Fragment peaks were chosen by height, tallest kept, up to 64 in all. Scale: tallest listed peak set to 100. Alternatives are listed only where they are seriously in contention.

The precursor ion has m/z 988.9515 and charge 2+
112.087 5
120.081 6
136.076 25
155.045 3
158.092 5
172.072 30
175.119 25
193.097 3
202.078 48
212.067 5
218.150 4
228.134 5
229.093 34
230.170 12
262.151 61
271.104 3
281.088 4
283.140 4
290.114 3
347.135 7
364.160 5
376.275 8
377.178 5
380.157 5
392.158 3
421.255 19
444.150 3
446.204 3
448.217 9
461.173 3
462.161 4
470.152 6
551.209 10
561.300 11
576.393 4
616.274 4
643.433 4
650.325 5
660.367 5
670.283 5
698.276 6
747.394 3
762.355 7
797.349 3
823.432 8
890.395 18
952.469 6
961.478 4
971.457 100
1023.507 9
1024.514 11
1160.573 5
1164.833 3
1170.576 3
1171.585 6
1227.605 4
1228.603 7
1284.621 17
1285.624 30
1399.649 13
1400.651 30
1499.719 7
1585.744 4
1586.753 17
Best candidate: NGGYSVDGGFAEYVIADSR
Probability: 99%
Alternatives: none
Mods: none | Molecular formula: C86H125N23O31 | Mass error: -1.4 ppm | Backbone bonds with an ion: 16 of 18 | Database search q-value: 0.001 | Order not shown by the fragments: N1-G2, S5-V6
Peak assignments:
* 112.087 = imm(R-NH3)
* 120.081 = imm(F)
* 136.076 = imm(Y)
* 155.045 = b2-NH3
* 158.092 = y1-NH3
* 172.072 = b2
* 175.119 = y1
* 212.067 = b3-NH3
* 229.093 = b3
* 262.151 = y2
* 364.160 = a4
* 377.178 = y3
* 392.158 = b4
* 448.217 = y4
* 461.173 = b5-H2O
* 462.161 = b5-NH3
* 561.300 = y5
* 660.367 = y6
* 823.432 = y7
* 952.469 = y8
* 1023.507 = y9
* 1024.514 = y9 M+1
* 1170.576 = y10
* 1227.605 = y11
* 1284.621 = y12
* 1399.649 = y13
* 1585.744 = y15

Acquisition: Species of origin: Chryseobacterium sp. P567. Recorded for this sample: strain: WX1; material: cells; time: 24 h; medium: doxycycline degradation medium. Enzymatic digestion was performed using trypsin. MS instrument: Orbitrap Exploris 480 | fragmentation: HCD.